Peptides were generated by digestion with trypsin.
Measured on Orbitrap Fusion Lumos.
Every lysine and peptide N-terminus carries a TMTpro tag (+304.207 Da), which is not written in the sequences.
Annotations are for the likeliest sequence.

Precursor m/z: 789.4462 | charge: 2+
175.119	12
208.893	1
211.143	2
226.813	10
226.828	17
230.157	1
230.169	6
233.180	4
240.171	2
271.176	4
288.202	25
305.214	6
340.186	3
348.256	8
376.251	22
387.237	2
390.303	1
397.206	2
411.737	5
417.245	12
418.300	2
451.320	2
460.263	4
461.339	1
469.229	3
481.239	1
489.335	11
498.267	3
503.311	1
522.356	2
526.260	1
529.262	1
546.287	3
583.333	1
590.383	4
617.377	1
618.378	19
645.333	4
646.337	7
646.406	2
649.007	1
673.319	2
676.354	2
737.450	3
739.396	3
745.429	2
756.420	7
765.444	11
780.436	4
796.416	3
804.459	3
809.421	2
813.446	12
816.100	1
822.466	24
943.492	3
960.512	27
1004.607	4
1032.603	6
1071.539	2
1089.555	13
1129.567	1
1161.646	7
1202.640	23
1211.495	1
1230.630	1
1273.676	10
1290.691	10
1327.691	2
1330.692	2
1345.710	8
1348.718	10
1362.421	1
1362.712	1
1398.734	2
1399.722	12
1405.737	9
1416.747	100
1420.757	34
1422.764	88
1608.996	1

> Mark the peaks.
175.119 y1 +R, 288.202 y2 +L, 417.245 y3 +E, 546.287 y4 +E, 756.420 y6 +PI, 813.446 y7 +G, 960.512 y8 +F, 1089.555 y9 +E, 1202.640 y10 +L, 376.251 b1 +A, 489.335 b2 +L, 618.378 b3 +E, 765.444 b4 +F, 822.466 b5 +G, 1032.603 b7 +PI, 1161.646 b8 +E, 1290.691 b9 +E, 271.176 y2-NH3, 529.262 y4-NH3, 739.396 y6-NH3, 796.416 y7-NH3, 943.492 y8-NH3, 1071.539 y9-H2O, 804.459 b5-H2O, 348.256 a1, 461.339 a2, 590.383 a3, 737.450 a4, 1004.607 a7, 780.436 parent-H2O++, 211.143 int. PI, 340.186 int. PIE, 397.206 int. GPIE, 469.229 int. PIEE, 305.214 cleaved tag

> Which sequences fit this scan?
* ALEFGPIEELR	high, 99%

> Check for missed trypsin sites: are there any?
None present.

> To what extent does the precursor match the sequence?
Against the calculated m/z of 789.4466, the error is -0.4 ppm.